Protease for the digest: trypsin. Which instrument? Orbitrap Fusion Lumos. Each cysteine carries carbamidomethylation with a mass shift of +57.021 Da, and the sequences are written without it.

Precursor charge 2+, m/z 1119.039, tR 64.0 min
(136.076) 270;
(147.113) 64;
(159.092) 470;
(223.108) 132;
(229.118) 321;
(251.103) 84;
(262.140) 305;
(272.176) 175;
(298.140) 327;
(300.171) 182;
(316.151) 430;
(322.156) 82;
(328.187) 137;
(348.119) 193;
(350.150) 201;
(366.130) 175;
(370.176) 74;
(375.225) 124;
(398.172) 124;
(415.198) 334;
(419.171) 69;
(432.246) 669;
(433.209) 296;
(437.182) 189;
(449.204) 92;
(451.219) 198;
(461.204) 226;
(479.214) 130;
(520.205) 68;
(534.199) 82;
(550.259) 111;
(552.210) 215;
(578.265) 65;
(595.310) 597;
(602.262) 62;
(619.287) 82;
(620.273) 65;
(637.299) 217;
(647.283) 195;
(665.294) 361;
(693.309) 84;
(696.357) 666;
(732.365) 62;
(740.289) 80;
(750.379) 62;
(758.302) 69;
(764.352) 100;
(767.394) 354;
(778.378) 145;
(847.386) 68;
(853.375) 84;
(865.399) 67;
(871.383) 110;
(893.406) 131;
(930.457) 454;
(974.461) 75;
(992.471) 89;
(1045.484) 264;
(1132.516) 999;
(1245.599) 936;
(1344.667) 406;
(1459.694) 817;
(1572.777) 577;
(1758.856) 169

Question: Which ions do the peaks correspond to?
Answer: 147.113 is y1 +K | 262.140 is y2 +D | 375.225 is y3 +I | 432.246 is y4 +G | 595.310 is y5 +Y | 696.357 is y6 +T | 767.394 is y7 +A | 930.457 is y8 +Y | 1045.484 is y9 +D | 1132.516 is y10 +S | 1245.599 is y11 +L | 1344.667 is y12 +V | 1459.694 is y13 +D | 1572.777 is y14 +L | 1758.856 is y15 +W | 229.118 is b2 +LN(deam) | 316.151 is b3 +S | 479.214 is b4 +Y | 665.294 is b5 +W | 778.378 is b6 +L | 893.406 is b7 +D | 992.471 is b8 +V | 298.140 is b3-H2O | 461.204 is b4-H2O | 647.283 is b5-H2O | 974.461 is b8-H2O | 451.219 is a4 | 637.299 is a5 | 750.379 is a6 | 223.108 is internal SY-CO | 251.103 is internal SY | 272.176 is internal WL-CO | 300.171 is internal WL | 322.156 is internal YW-CO | 328.187 is internal LDV | 348.119 is internal N(deam)SY-H2O | 350.150 is internal YW | 366.130 is internal N(deam)SY | 415.198 is internal WLD | 419.171 is internal SYW-H2O | 437.182 is internal SYW | 449.204 is internal YGID | 552.210 is internal N(deam)SYW | 578.265 is internal YWLD | 136.076 is Y immonium | 159.092 is W immonium

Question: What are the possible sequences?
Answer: LN(deam)SYWLDVLSDYATYGIDK (very high, 98%)

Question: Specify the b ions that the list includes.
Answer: b2, b3, b4, b5, b6, b7 and b8.

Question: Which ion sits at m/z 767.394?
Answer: That's y7 at m/z 767.394, in other words the last 7 residues (ATYGIDK), charge 1+.

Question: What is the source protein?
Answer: Peptidase M16 (CUC04_10990, A0A2G9IDH9), residues 880 to 898; it is shared, with other genes numbering 13.